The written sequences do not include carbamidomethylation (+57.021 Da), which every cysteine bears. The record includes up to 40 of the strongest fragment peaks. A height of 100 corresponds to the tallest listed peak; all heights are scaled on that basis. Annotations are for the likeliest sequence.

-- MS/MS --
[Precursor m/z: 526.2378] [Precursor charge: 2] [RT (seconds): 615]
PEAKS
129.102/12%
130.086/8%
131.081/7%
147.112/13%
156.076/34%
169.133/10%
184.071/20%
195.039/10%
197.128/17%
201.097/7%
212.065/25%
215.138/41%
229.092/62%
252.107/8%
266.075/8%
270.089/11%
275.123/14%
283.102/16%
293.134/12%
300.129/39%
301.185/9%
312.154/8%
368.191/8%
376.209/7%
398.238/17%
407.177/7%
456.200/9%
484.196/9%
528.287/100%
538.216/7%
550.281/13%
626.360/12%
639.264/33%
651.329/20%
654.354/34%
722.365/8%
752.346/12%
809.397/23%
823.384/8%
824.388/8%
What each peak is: 156.076 (y1 +H); 293.134 (y2 +H); 407.177 (y3 +N); 538.216 (y4 +M); 639.264 (y5 +T); 752.346 (y6 +I); 823.384 (y7 +A); 229.092 (b2 +NN); 300.129 (b3 +A); 275.123 (y2-H2O); 212.065 (b2-NH3); 283.102 (b3-NH3); 201.097 (a2); 484.196 (TMNH internal); 824.388 (y7 isotope)
Best match: NNAITMNHH [0.99]
Chemical formula: C42H66N16O14S
Monoisotopic mass: 1050.4665 Da
Bonds covered: 7 of 8
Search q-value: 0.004
Protein match: Nebulin (Neb, A0A571BF58)
Protein positions: 2708-2716
Observed mass: 1050.461 Da
Termini: one end was not made by the enzyme

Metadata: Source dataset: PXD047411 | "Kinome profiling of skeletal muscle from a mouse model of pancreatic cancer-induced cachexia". The biological material was derived from Mus musculus. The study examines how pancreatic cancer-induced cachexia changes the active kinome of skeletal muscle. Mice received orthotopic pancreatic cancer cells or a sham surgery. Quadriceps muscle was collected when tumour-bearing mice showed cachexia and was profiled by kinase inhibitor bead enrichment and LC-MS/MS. Recorded for this sample: strain: C57BL/6J; material: quadriceps muscle; extract: multiplexed kinase inhibitor bead enrichment. The proteins were cleaved with trypsin. Measured on Q Exactive HF (HCD).